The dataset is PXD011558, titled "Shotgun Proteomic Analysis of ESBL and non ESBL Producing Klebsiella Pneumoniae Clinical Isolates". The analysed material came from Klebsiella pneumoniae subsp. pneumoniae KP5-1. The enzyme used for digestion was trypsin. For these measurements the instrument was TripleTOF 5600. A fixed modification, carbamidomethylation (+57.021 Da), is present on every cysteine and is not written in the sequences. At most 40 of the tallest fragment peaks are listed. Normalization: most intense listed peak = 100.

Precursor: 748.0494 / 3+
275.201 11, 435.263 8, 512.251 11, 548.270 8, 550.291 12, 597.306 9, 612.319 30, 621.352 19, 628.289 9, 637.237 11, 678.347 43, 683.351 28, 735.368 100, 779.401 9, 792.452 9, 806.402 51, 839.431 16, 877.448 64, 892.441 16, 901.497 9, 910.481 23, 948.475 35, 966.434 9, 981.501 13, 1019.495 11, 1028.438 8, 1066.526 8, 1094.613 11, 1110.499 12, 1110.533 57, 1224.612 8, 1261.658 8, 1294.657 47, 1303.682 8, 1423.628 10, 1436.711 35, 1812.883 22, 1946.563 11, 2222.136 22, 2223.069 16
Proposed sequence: GPGDVGAATLAAELAAAAGGADFIR
Reliability: almost certain, 99%
Modifications: none
Chemical formula: C97H156N28O33
Calculated monoisotopic mass: 2241.1390 Da
Mass error: -5.6 ppm
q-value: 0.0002
Observed mass: 2241.126 Da
Order not shown by the fragments: G1-L10, F23-R25
Peak assignments:
| m/z | ion |
|---|---|
| 435.263 | y3 |
| 550.291 | y4 |
| 621.352 | y5 |
| 678.347 | y6 |
| 735.368 | y7 |
| 806.402 | y8 |
| 877.448 | y9 |
| 948.475 | y10 |
| 1019.495 | y11 |
| 1261.658 | y13 |
| 839.431 | b10 |
| 910.481 | b11 |
| 981.501 | b12 |
| 1110.533 | b13 |
| 1294.657 | b15 |
| 1436.711 | b17 |
| 892.441 | b11-H2O |